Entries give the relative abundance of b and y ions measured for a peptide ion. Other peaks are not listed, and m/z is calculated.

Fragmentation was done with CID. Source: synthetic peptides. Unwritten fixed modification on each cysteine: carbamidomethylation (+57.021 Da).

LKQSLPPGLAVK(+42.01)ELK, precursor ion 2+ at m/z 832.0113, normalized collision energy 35
370.245 2 b3
450.282 1 y8^2+
457.277 5 b4
467.790 3 b9^2+
547.334 2 y10^2+
552.842 7 b11^2+
559.345 2 y4
570.361 40 b5
658.413 1 y5
667.414 3 b6
702.417 4 b13^2+
711.422 2 y13^2+
729.451 2 y6
758.958 1 b14^2+
775.469 2 y14^2+
899.556 2 y8
996.609 3 y9
1093.662 100 y10
1206.746 3 y11
1293.778 4 y12
1403.826 1 b13
1421.836 2 y13

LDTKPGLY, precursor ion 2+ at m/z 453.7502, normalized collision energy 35
182.081 12 y1
229.118 42 b2
295.165 3 y2
330.166 9 b3
363.213 1 b7^2+
577.334 9 y5
678.382 100 y6
725.419 20 b7
793.409 15 y7

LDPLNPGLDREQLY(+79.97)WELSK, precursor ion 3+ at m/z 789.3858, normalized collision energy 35
553.298 14 b5
707.372 10 b7
716.337 5 y10^2+
858.903 5 y13^2+
907.430 86 y14^2+
964.451 38 y15^2+
1020.993 5 y16^2+
1069.520 100 y17^2+

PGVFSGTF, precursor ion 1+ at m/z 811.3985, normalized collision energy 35
254.150 26 b3
324.155 5 y3
401.218 71 b4
411.187 5 y4
488.250 53 b5
545.272 32 b6
558.256 55 y5
646.320 100 b7
657.324 8 y6
714.346 5 y7

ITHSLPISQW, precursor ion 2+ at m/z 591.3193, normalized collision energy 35
205.097 32 y1
276.661 6 b5^2+
333.156 12 y2
352.198 3 b3
381.729 2 b7^2+
420.188 28 y3
425.245 4 b8^2+
439.230 5 b4
489.274 28 b9^2+
533.272 3 y4
534.777 49 y9^2+
552.314 80 b5
630.325 100 y5
649.367 4 b6
743.409 3 y6
762.451 76 b7
830.441 3 y7
849.483 28 b8
977.541 90 b9

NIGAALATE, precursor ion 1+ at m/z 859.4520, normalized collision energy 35
356.193 5 b4
427.230 17 b5
433.229 5 y4
504.266 10 y5
540.314 49 b6
575.304 5 y6
611.351 83 b7
632.325 32 y7
712.399 100 b8
745.409 10 y8

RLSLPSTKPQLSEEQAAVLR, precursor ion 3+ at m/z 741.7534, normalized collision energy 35
288.203 4 y2
327.700 1 b6^2+
357.224 4 b3
387.271 5 y3
442.272 12 b8^2+
458.309 8 y4
470.309 31 b4
490.798 6 b9^2+
501.764 1 y9^2+
529.346 11 y5
554.827 3 b10^2+
558.306 2 y10^2+
567.361 5 b5
611.369 9 b11^2+
622.336 4 y11^2+
654.393 15 b6
654.885 8 b12^2+
657.404 35 y6
670.862 82 y12^2+
719.407 10 b13^2+
734.910 5 y13^2+
755.441 25 b7
783.928 3 b14^2+
785.433 8 y14^2+
786.447 27 y7
828.949 1 y15^2+
847.957 4 b15^2+
877.476 9 y16^2+
883.536 100 b8
915.489 19 y8
918.994 5 b17^2+
934.018 3 y17^2+
968.529 10 b18^2+
977.534 4 y18^2+
1002.521 58 y9
1025.071 6 b19^2+
1034.076 9 y19^2+
1108.647 1 b10
1115.605 34 y10
1221.731 1 b11
1243.664 4 y11
1340.717 28 y12

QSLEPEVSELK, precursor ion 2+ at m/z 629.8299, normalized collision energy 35
260.197 2 y2
401.221 8 y7^2+
458.225 8 b4
476.271 10 y4
575.340 2 y5
801.435 100 y7
930.478 8 y8
1043.562 6 y9

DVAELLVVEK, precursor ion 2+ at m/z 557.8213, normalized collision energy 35
215.103 25 b2
276.155 7 y2
286.140 10 b3
375.224 28 y3
415.182 17 b4
450.774 11 y8^2+
474.292 43 y4
500.308 3 y9^2+
528.266 23 b5
587.376 32 y5
641.350 34 b6
700.460 35 y6
740.419 27 b7
829.503 29 y7
839.487 11 b8
900.540 100 y8
968.530 9 b9

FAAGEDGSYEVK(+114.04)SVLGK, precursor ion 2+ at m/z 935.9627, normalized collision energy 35
290.150 2 b3
317.218 19 y3
347.171 2 b4
416.287 10 y4
476.214 6 b5
503.319 48 y5
568.819 2 y9^2+
591.241 16 b6
612.335 2 y10^2+
640.846 3 y11^2+
648.262 2 b7
684.807 1 b12^2+
698.359 8 y12^2+
728.323 3 b13^2+
735.294 6 b8
745.457 66 y6
762.881 5 y13^2+
777.857 3 b14^2+
791.391 49 y14^2+
826.910 100 y15^2+
834.399 2 b15^2+
844.525 44 y7
862.429 20 y16^2+
898.358 9 b9
973.568 47 y8
1027.400 12 b10
1126.469 19 b11
1136.631 48 y9
1223.663 22 y10
1280.684 67 y11
1368.607 30 b12
1395.711 46 y12
1455.639 5 b13
1524.754 8 y13
1554.707 15 b14
1581.776 10 y14
1652.813 4 y15
1667.791 25 b15
1724.813 3 b16